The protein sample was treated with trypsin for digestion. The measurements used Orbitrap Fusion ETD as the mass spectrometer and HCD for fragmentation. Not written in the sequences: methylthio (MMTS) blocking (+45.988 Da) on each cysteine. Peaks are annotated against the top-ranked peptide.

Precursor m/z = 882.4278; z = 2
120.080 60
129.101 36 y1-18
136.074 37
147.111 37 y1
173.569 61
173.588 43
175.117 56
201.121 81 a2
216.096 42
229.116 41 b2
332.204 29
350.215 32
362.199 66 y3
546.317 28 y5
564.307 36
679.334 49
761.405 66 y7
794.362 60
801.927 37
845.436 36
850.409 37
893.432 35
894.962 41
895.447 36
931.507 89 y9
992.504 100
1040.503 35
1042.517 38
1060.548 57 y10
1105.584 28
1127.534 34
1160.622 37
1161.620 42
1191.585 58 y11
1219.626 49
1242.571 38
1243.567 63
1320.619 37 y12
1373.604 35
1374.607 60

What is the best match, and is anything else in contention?
DISQEMEGLSQALSQK
ID confidence: secure, 99%